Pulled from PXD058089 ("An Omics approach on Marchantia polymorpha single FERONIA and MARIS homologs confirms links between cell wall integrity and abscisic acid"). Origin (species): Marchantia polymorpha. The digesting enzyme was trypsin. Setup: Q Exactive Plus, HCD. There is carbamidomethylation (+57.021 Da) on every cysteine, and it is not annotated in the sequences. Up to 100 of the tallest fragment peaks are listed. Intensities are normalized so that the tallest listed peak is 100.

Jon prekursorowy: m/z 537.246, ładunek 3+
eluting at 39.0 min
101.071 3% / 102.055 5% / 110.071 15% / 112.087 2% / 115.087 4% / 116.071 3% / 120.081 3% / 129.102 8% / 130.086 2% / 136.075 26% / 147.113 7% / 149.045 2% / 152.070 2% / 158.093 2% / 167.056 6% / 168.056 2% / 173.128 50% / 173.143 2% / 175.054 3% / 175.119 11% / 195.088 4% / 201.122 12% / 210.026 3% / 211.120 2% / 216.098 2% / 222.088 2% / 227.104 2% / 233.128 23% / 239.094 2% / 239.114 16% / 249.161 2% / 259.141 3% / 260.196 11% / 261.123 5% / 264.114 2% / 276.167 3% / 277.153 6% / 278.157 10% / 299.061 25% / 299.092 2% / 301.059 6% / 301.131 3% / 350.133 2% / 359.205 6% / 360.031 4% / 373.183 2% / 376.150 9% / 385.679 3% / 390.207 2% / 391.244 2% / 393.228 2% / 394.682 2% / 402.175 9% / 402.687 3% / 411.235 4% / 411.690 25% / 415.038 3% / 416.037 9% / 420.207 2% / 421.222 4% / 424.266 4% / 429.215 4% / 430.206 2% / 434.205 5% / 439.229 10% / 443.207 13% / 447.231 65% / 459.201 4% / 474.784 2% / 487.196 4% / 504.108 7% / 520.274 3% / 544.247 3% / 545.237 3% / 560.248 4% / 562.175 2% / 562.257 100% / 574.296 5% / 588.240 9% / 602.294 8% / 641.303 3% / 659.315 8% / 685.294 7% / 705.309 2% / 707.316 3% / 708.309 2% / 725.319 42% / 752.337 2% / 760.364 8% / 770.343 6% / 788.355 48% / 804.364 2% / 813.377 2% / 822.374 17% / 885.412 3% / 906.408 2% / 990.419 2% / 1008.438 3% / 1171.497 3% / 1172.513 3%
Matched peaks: {"175.119": "y1", "276.167": "y2", "390.207": "y3", "447.231": "y4", "562.257": "y5", "725.319": "y6", "822.374": "y7", "411.690": "y7^2", "1008.438": "y9", "1171.497": "y10", "705.309": "y12^2", "201.122": "b2", "439.229": "b4", "602.294": "b5", "659.315": "b6", "788.355": "b7", "394.682": "b7^2", "885.412": "b8", "443.207": "b8^2", "158.093": "y1-NH3", "259.141": "y2-NH3", "373.183": "y3-NH3", "429.215": "y4-H2O", "430.206": "y4-NH3", "544.247": "y5-H2O", "545.237": "y5-NH3", "707.316": "y6-H2O", "804.364": "y7-H2O", "402.687": "y7-H2O^2", "990.419": "y9-H2O", "421.222": "b4-H2O", "641.303": "b6-H2O", "770.343": "b7-H2O", "385.679": "b7-H2O^2", "434.205": "b8-H2O^2", "173.128": "a2", "411.235": "a4", "574.296": "a5", "760.364": "a7", "211.120": "int(TH-CO)", "216.098": "int(NT)", "227.104": "int(EP)", "233.128": "int(PY-CO)", "239.114": "int(TH)", "261.123": "int(PY)", "301.131": "int(HY)", "350.133": "int(YGE)", "376.150": "int(PYD)", "402.175": "int(THY)", "459.201": "int(THYG)", "487.196": "int(HYGE)", "102.055": "imm E", "110.071": "imm H", "112.087": "imm R-NH3", "136.075": "imm Y"}
Interpretation: SLTHYGEPYDGNTR (99%)
Mods: none
Elemental formula: C69H100N20O25
Calculated monoisotopic mass: 1608.7168 Da
Share of listed intensity explained: 76%
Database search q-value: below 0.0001
Protein: Glycosyl transferase family 3 domain-containing protein (AXG93_4773s1320, A0A176WJE7)